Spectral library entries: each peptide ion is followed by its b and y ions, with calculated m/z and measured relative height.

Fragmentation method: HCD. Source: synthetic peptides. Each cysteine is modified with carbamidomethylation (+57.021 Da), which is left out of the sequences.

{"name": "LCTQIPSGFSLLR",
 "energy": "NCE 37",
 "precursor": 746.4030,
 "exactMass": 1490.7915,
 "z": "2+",
 "m_z": [876.49, 274.12, 989.58, 1218.68, 175.12, 1117.64, 503.23, 779.44, 375.17, 692.41, 438.75, 488.32, 288.20, 401.29, 616.31],
 "height": [10000, 2000, 1301, 1208, 747, 532, 406, 323, 318, 237, 176, 154, 149, 143, 143],
 "label": ["y8", "b2", "y9", "y11", "y1", "y10", "b4", "y7", "b3", "y6", "y8++", "y4", "y2", "y3", "b5"]}

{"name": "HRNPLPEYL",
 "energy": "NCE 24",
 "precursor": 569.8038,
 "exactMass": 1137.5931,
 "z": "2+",
 "m_z": [618.35, 504.26, 521.26, 422.72, 844.44, 295.17, 845.44, 309.68, 1007.51, 132.10, 358.20, 294.17, 408.21, 1001.54],
 "height": [10000, 9844, 6685, 4141, 3494, 2581, 1460, 1129, 985, 746, 738, 638, 493, 450],
 "label": ["b5", "b8++", "y4", "b7++", "b7", "y2", "y7", "b5++", "b8", "y1", "b6++", "b2", "b3", "y8"]}

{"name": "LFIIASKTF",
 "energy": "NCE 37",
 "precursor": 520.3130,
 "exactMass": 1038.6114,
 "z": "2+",
 "m_z": [261.16, 553.30, 666.38, 395.23, 482.26, 166.09, 374.24, 267.13, 779.47, 926.53, 333.69, 874.54, 277.15],
 "height": [10000, 3586, 2581, 2086, 2076, 1503, 1470, 940, 933, 154, 89, 64, 58],
 "label": ["b2", "y5", "y6", "y3", "y4", "y1", "b3", "y2", "y7", "y8", "y6++", "b8", "y5++"]}

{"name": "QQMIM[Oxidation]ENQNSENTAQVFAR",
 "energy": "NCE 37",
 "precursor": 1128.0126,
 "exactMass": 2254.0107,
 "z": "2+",
 "m_z": [1236.60, 257.12, 393.22, 175.12, 492.29, 691.39, 1478.70, 1122.55, 1364.66, 246.16, 906.48, 792.44, 620.35, 1607.74, 388.16, 1035.52],
 "height": [10000, 9463, 8789, 8076, 7363, 7236, 6880, 6411, 5557, 5439, 5244, 5171, 5146, 4819, 2803, 2284],
 "label": ["y11", "b2", "y3", "y1", "y4", "y6", "y13", "y10", "y12", "y2", "y8", "y7", "y5", "y14", "b3", "y9"]}

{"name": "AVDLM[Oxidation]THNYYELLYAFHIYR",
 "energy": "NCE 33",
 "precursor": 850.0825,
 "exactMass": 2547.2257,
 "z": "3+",
 "m_z": [969.49, 806.43, 735.39, 1082.58, 175.12, 588.33, 1353.58, 485.25, 286.14, 677.29, 451.27, 294.67, 1195.66, 171.11, 1061.47, 1224.54, 338.18, 1466.66, 1324.70, 368.20, 403.72, 951.47, 1189.57, 898.41, 531.24, 541.79, 744.39, 1001.99],
 "height": [10000, 6870, 4470, 4014, 3958, 3689, 2266, 2198, 2144, 1705, 1614, 1598, 1537, 1511, 1467, 1309, 1279, 1068, 1058, 1021, 597, 540, 534, 532, 505, 502, 446, 429],
 "label": ["y7", "y6", "y5", "y8", "y1", "y4", "b11", "y7++", "b3", "b11++", "y3", "y4++", "y9", "b2", "b9", "b10", "y2", "b12", "y10", "y5++", "y6++", "y14++", "y18++", "b8", "b9++", "y8++", "y11++", "y15++"]}

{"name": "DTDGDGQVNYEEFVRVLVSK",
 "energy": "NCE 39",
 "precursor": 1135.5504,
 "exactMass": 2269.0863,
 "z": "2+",
 "m_z": [234.14, 504.16, 1205.69, 217.08, 1368.75, 1076.65, 701.47, 947.60, 147.11, 1482.80, 689.24, 332.11, 389.13, 561.18, 333.21, 800.54, 446.30, 788.31],
 "height": [10000, 5303, 5117, 4995, 4834, 4656, 4351, 3972, 3848, 3596, 3347, 3293, 3125, 2786, 2644, 2296, 1836, 1541],
 "label": ["y2", "b5", "y10", "b2", "y11", "y9", "y6", "y8", "y1", "y12", "b7", "b3", "b4", "b6", "y3", "y7", "y4", "b8"]}

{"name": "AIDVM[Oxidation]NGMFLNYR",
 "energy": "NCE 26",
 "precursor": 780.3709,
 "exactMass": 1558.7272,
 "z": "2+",
 "m_z": [300.16, 1161.52, 1014.48, 688.31, 900.44, 452.23, 175.12, 712.38, 565.31, 338.18, 1260.59, 185.13, 399.22, 1375.61, 843.42],
 "height": [10000, 8247, 7437, 7432, 5107, 4592, 4153, 3909, 3196, 2449, 2350, 2317, 2128, 1888, 1594],
 "label": ["b3", "y9", "y8", "y11++", "y7", "y3", "y1", "y5", "y4", "y2", "y10", "b2", "b4", "y11", "y6"]}

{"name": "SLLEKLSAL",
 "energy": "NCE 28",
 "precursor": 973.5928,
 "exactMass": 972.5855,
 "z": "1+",
 "m_z": [684.43, 771.46, 443.25, 842.50, 571.34, 314.21, 531.35, 660.39, 201.12, 773.48],
 "height": [10000, 5439, 4688, 4570, 3174, 2206, 2196, 1017, 969, 861],
 "label": ["b6", "b7", "b4", "b8", "b5", "b3", "y5", "y6", "b2", "y7"]}

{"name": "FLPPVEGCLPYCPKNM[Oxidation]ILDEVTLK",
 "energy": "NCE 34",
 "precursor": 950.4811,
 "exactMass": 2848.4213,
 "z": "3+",
 "m_z": [147.11, 361.24, 260.20, 589.36, 261.16, 460.31, 704.38, 817.47, 918.97, 1191.63, 1416.78, 930.55, 708.89, 1295.62, 1055.52, 788.91, 975.51],
 "height": [10000, 7471, 6450, 5234, 4395, 3521, 2913, 2764, 2683, 2588, 2480, 2410, 2106, 1787, 1313, 1267, 1078],
 "label": ["y1", "y3", "y2", "y5", "b2", "y4", "y6", "y7", "y15++", "y10", "y12", "y8", "y12++", "b22++", "y17++", "y13++", "y16++"]}